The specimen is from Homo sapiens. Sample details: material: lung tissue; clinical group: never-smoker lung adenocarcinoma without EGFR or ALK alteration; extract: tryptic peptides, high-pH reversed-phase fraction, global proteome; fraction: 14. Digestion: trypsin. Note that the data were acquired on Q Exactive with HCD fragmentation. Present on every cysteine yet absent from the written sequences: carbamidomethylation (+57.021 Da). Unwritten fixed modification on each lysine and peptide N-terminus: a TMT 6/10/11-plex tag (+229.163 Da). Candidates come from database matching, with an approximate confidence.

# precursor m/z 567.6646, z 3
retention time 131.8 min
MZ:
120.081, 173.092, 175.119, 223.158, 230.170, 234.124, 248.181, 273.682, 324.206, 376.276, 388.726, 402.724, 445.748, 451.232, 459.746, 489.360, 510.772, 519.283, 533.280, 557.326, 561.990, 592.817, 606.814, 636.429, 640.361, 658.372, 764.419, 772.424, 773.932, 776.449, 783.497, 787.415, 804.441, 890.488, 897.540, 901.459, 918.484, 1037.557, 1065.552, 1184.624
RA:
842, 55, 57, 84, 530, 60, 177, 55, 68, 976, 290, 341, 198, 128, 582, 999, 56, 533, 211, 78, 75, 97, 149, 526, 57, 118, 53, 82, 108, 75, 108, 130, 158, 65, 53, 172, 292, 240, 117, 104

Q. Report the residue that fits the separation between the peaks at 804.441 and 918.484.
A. The difference is 114.043, which corresponds to asparagine (N), residue mass 114.043.

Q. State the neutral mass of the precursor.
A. The value is 1699.972 Da, the product of (m/z − 1.00728) and 3.

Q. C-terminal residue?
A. Lysine, i.e. K.

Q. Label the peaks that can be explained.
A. 376.276 is y1+ | 489.360 is y2+ | 636.429 is y3+ | 783.497 is y4+ | 897.540 is y5+ | 804.441 is b5+ | 402.724 is b5++ | 918.484 is b6+ | 459.746 is b6++ | 1065.552 is b7+ | 533.280 is b7++ | 606.814 is b8++ | 557.326 is b3-NH3+ | 658.372 is b4-NH3+ | 787.415 is b5-NH3+ | 901.459 is b6-NH3+ | 451.232 is b6-NH3++ | 776.449 is a5+ | 890.488 is a6+ | 1037.557 is a7+ | 561.990 is p-NH3+++ | 120.081 is F immonium | 230.170 is whole tag

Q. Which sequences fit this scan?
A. RSTTENFFLK
P(correct): 0.99

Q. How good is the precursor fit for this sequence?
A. From the calculated m/z, 567.6627, an error of +3.3 ppm follows.

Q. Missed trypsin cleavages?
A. Number missed: 1, directly after R1.

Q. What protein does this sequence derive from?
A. Rab GTPase-activating protein 1 (RABGAP1, Q9Y3P9), residues 446 to 455.